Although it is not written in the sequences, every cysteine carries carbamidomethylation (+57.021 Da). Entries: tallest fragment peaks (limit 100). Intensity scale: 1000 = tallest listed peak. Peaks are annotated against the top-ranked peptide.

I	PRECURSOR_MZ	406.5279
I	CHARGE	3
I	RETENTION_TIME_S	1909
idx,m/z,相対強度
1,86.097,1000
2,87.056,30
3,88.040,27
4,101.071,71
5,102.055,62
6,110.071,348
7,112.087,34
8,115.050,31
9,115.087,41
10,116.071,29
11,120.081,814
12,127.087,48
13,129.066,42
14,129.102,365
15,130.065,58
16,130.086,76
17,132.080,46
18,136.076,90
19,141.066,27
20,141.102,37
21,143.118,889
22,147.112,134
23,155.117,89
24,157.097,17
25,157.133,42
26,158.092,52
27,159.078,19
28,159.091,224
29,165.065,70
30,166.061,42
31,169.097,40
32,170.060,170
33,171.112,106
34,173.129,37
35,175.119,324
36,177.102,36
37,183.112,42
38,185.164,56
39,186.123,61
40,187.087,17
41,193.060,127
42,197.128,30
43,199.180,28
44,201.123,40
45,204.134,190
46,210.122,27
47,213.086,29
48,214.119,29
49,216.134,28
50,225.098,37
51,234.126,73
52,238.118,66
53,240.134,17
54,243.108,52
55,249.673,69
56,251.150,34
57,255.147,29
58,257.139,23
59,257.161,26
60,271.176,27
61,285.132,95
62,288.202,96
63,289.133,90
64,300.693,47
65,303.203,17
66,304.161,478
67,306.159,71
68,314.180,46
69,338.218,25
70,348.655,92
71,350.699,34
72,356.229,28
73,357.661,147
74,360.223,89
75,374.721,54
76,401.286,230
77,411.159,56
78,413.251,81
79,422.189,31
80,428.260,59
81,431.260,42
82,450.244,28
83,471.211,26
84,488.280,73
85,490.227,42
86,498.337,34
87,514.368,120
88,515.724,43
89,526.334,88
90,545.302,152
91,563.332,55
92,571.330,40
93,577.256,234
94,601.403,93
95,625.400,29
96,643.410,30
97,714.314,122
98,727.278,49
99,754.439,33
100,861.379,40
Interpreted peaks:
y1 +R	175.119
y2 +E	304.161
y4 +AD	490.227
y5 +S	577.256
y5^2	289.133
y6 +H	714.314
y6^2	357.661
y7 +F	861.379
b2 +GI	171.112
y1-17	158.092
y6-18^2	348.655
y7-18^2	422.189
y8-17^2	515.724
a2	143.118
internal-HS	225.098
internal-FH-28	257.139
internal-FH	285.132
internal-HSAD	411.159
internal-WFH	471.211
imm L/I	86.097
imm D	88.040
imm E	102.055
imm H	110.071
imm R-17	112.087
imm F	120.081
imm W	159.091
Peptide: GIWFHSADER (confident)
Modifications: none | Matched intensity: 55% | Bond coverage: 7 of 9 | Species: Phaeodactylum tricornutum | Residues the ladder does not order: G1-I2, A7-D8

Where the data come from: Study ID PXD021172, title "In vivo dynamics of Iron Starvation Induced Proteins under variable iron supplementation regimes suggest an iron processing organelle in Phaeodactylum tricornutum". The sample material stems from Phaeodactylum tricornutum. Proteins were digested with trypsin. The instrument in this experiment was Q Exactive Plus.